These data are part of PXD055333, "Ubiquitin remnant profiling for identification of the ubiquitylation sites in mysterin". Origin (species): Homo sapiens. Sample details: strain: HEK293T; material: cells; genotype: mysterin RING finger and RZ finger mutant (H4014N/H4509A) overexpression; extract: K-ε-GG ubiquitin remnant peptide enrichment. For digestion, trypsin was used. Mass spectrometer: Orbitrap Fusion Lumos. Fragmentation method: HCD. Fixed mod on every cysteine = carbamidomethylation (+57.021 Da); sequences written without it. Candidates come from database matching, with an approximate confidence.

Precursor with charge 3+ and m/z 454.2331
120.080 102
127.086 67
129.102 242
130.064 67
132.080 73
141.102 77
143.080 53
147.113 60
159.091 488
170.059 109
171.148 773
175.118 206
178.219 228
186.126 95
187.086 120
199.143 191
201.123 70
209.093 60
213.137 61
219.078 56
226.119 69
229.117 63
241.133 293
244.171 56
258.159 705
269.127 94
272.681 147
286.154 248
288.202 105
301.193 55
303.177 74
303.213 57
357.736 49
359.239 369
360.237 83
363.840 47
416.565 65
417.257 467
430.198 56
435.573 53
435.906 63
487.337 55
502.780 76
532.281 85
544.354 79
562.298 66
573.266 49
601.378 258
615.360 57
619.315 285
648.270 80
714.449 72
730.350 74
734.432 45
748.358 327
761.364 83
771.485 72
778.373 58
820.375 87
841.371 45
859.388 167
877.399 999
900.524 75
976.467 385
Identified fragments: 175.118 y1 +R, 417.257 y2 +K[GG], 532.281 y3 +D, 619.315 y4 +S, 748.358 y5 +E, 877.399 y6 +E, 976.467 y7 +V, 199.143 b2 +VV, 730.350 y5-H2O, 859.388 y6-H2O, 430.198 y6-H2O++, 573.266 y8-NH3++, 171.148 a2, 201.123 internal VE-CO, 229.117 internal VE, 258.159 internal VW-CO, 286.154 internal VW, 159.091 imm(W)
Candidate: VVWVEESDK[GG]R
Estimated confidence: high
Error: -0.6 ppm
Explained intensity: 56%
Bond coverage: 8 of 9
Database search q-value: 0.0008
Species: Homo sapiens
Neutral mass: 1359.677 Da
Residues the ladder does not order: none